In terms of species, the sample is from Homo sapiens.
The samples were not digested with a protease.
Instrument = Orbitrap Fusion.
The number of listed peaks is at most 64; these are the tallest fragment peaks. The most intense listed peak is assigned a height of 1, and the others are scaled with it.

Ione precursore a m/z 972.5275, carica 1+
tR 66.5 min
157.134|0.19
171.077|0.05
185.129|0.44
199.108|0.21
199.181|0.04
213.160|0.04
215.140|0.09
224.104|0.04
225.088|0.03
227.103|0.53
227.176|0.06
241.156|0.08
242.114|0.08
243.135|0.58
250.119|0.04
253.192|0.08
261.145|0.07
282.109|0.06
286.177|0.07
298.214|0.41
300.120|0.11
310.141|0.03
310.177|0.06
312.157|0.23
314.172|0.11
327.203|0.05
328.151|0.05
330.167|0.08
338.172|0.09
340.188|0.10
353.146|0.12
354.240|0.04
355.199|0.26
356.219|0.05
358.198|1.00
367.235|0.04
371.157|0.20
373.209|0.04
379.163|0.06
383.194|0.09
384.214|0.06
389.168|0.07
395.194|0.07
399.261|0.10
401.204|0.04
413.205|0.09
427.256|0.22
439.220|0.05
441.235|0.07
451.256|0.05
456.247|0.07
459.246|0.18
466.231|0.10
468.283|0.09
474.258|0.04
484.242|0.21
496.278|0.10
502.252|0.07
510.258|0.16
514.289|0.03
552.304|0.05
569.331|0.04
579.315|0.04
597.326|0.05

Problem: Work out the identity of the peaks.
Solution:
mz,ion
157.13,a2
185.13,b2
243.14,y2-H2O
261.15,y2
298.21,b3
310.14,int. TPE-H2O
312.16,int. IES-H2O
328.15,int. TPE
330.17,int. IES
340.19,y3-H2O
356.22,int. IIE
358.20,y3
399.26,a4
427.26,b4
441.24,y4-H2O
459.25,y4
496.28,b5-H2O
514.29,b5
597.33,b6-H2O

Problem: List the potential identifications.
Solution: AIIESTPEL
ID confidence: 98%